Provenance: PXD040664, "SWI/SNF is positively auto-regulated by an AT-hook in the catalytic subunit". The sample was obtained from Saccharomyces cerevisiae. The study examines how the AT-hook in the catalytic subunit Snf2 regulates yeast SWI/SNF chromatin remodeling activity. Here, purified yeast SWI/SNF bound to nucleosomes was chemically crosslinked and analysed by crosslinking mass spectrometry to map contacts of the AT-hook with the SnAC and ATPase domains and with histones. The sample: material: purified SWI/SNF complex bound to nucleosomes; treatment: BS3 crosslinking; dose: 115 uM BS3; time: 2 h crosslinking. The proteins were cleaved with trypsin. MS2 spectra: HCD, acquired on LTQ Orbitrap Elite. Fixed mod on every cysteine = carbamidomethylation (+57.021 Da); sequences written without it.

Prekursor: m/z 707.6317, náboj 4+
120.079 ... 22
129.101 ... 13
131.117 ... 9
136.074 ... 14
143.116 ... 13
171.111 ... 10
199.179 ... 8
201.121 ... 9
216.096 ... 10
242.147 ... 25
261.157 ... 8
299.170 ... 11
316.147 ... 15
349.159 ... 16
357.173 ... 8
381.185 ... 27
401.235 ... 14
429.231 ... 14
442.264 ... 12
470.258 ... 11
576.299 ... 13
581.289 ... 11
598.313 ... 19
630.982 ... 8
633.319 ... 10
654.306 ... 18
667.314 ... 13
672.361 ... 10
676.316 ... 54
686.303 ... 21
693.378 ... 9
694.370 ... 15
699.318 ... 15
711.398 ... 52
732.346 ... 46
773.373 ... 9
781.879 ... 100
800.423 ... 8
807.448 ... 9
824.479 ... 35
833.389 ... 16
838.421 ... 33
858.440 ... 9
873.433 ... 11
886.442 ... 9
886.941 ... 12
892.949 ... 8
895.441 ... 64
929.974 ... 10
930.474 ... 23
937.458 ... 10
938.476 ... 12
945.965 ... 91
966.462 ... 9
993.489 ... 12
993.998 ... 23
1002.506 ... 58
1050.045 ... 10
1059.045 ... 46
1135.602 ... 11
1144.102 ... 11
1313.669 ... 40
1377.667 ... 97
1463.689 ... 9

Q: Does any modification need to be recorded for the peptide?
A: Nope.

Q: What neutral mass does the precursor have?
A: Evaluating 4 × (m/z − 1.00728) gives 2826.498 Da.

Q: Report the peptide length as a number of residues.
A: The peptide has 26 residues.

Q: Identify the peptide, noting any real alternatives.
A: IQGLEGIILTNIVSNSDKVAENKEDK (secure)

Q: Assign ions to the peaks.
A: y1-H2O at 129.101; int(GL-CO) at 143.116; int(GL) at 171.111; int(TN) at 216.096; b2 at 242.147; b3 at 299.170; int(GLEG) at 357.173; int(ILTN) at 442.264; b6-NH3 at 581.289; b6 at 598.313; y17^3+ at 630.982; y5 at 633.319; b7-NH3 at 694.370; b7 at 711.398; y13^2+ at 732.346; y14-NH3^2+ at 773.373; y14^2+ at 781.879; b8-NH3 at 807.448; b8 at 824.479; y7 at 833.389; y15^2+ at 838.421; y16-H2O^2+ at 886.442; y16-H2O^2+ M+1 at 886.941; y16^2+ at 895.441; y17-NH3^2+ at 937.458; y17^2+ at 945.965; y18-NH3^2+ at 993.998; y18^2+ at 1002.506; y19-H2O^2+ at 1050.045; y19^2+ at 1059.045; y21^2+ at 1144.102; y13 at 1463.689

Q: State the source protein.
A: Vacuolar protein sorting/targeting protein VPS10 (PEP1, P32319), residues 1034 to 1059.

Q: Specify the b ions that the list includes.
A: b2, b3, b6, b7 and b8.

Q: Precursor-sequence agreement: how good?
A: We calculate m/z 707.6316, so the error is +0.1 ppm.

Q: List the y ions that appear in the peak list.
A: y5, y7, y13, y14, y15, y16, y17, y18, y19 and y21.